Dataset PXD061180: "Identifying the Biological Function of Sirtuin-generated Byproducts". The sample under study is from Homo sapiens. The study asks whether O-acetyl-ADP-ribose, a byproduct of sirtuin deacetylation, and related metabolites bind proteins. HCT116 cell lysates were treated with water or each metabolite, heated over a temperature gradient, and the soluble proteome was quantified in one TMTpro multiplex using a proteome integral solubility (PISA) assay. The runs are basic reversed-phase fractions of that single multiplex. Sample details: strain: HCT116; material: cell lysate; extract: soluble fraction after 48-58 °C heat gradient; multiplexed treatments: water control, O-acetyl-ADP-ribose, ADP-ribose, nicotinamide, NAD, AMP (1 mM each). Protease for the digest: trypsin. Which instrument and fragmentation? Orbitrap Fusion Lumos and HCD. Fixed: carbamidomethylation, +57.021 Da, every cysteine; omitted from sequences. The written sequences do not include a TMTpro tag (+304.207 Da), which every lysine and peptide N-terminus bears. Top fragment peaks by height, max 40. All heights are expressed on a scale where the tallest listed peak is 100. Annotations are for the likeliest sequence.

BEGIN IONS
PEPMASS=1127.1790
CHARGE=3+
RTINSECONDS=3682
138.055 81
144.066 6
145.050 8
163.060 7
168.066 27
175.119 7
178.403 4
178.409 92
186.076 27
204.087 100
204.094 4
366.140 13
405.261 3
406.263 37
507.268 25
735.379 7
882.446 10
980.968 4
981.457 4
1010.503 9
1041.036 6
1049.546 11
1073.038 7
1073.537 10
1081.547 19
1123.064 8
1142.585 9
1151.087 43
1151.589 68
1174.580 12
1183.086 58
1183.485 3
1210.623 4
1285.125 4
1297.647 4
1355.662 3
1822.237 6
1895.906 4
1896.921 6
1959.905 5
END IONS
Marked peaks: 175.119 -> y1 +R, 507.268 -> y4 +NAF, 735.379 -> y6 +LD, 882.446 -> y7 +F, 1010.503 -> y8 +Q, 1210.623 -> y10 +SI, 1297.647 -> y11 +S, 406.263 -> b1 +T, 138.055 -> ox HexNAc fragment, 144.066 -> ox HexNAc fragment, 168.066 -> ox HexNAc-2H2O, 186.076 -> ox HexNAc-H2O, 204.087 -> ox HexNAc, 366.140 -> ox HexHexNAc, 1081.547 -> Y0^2, 1183.086 -> Y1^2
Peptide call: TPM(+15.99)TN(+1216.42)SSIQFLDNAFR via the M+1 peak (0.90)
Modified residues: oxidation on M3 and an N-glycan of composition HexNAc2Hex5 on N5
Chemical formula: C134[13C]7H225N25[15N]2O65S
Bonds covered: 8 of 15
Protein match: N-acetylglucosamine-6-sulfatase (GNS, P15586)
Residues: 275-290
Organism: Homo sapiens
Neutral mass: 3378.515 Da (M+1 peak)
Order taken from the database: P2-N5, S7-I8, L11-D12, N13-F15